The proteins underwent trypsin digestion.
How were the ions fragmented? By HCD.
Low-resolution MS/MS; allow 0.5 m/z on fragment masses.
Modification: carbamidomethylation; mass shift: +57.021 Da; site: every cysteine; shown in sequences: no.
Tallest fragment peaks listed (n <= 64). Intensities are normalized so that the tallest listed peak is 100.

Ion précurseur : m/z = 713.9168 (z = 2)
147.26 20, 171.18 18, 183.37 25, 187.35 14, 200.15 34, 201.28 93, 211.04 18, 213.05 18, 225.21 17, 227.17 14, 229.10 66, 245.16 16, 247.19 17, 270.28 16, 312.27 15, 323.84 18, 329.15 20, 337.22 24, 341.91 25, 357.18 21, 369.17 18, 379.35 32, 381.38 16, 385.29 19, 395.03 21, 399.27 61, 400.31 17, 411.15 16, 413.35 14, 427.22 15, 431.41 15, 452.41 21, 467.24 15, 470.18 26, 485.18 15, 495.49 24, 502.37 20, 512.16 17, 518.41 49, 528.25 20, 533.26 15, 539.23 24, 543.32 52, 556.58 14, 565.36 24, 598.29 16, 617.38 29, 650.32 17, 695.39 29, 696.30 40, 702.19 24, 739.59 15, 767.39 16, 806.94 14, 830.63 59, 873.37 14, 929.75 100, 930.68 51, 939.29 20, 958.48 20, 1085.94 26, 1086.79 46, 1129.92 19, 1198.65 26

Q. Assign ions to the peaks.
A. 147.26 (y1 +K), 431.41 (y5), 518.41 (y6 +S), 617.38 (y7 +V), 830.63 (y9 +NV), 929.75 (y10 +V), 543.32 (y12²⁺ +GV), 1198.65 (y13 +I), 229.10 (b2 +DL), 399.27 (b4 +IG), 413.35 (y5-H2O), 211.04 (b2-H2O), 381.38 (b4-H2O), 201.28 (a2), 400.31 (b4 M+1), 930.68 (y10 M+1)

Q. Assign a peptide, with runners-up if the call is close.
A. DLIGVVNVVSLGGGK
P(correct): 99%

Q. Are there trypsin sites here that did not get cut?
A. None present.

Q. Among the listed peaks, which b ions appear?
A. b2 and b4.

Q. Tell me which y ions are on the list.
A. y1, y5, y6, y7, y9, y10, y12 and y13.